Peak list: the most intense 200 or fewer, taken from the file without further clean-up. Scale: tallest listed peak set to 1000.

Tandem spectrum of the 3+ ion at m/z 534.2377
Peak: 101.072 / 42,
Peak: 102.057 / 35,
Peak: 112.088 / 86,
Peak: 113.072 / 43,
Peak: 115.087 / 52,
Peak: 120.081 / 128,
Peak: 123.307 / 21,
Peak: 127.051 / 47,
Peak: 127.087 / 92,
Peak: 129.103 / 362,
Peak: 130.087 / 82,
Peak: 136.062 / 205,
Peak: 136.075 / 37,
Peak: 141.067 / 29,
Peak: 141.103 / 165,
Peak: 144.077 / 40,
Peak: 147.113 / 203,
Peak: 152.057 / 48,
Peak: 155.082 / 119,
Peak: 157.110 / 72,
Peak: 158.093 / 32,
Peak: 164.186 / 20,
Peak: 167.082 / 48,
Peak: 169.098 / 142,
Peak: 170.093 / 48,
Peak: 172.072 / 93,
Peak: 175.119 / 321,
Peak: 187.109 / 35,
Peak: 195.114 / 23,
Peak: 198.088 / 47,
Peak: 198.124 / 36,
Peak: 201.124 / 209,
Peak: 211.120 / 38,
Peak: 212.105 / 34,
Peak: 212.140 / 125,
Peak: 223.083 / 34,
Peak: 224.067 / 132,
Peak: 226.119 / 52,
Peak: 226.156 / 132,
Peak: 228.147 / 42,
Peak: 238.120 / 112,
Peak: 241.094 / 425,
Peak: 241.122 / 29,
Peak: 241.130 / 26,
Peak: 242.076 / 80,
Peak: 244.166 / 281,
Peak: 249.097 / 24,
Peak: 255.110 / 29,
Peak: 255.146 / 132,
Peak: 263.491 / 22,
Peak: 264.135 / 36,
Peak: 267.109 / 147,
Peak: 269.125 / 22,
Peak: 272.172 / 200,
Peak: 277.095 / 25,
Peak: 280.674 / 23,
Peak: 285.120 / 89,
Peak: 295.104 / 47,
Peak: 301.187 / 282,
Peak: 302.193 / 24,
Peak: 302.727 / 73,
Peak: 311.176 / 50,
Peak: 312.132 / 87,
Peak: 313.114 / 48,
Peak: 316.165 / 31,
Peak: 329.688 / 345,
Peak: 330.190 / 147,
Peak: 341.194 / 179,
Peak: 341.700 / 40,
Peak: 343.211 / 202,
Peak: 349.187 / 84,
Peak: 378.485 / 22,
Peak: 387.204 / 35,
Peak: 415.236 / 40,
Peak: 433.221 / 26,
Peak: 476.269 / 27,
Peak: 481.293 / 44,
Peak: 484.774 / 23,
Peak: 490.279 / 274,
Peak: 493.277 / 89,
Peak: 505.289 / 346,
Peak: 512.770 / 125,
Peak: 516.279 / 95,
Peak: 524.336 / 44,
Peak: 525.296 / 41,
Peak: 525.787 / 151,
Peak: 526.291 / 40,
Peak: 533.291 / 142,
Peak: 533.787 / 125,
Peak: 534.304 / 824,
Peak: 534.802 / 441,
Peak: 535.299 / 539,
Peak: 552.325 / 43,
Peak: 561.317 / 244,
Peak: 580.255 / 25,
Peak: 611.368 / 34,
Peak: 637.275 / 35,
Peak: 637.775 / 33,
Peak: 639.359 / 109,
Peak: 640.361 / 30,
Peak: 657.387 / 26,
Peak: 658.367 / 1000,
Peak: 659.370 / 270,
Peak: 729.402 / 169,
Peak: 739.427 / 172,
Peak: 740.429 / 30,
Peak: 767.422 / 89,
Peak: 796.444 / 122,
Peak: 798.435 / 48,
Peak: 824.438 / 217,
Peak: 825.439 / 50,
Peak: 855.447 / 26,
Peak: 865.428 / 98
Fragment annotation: [(175.119, "y1+"), (264.135, "y5++"), (349.187, "y7++"), (798.435, "y8+"), (855.447, "y9+"), (484.774, "y10++"), (157.110, "y1-H2O+"), (158.093, "y1-NH3+"), (101.072, "imm Q"), (112.088, "imm R-NH3")]
Rank 1: RQS[+79.9663]T[+79.9663]IGTIGTGHGR, 0.55

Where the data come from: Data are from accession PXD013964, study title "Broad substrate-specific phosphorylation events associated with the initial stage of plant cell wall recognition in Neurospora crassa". Biological source: Neurospora crassa. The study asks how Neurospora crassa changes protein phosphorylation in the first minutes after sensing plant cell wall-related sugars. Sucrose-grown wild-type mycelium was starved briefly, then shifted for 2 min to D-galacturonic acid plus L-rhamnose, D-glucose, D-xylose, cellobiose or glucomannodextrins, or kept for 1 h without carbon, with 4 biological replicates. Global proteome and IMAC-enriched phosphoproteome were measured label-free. Experimental condition: strain: FGSC 2489; genotype: wild type; medium: Vogel's salts, pre-grown on 2% sucrose; treatment: D-galacturonic acid + L-rhamnose; dose: 1 mM each; time: 2 minute; extract: IMAC phosphopeptide enrichment. Digestion was done with trypsin. Source instrument: Q Exactive.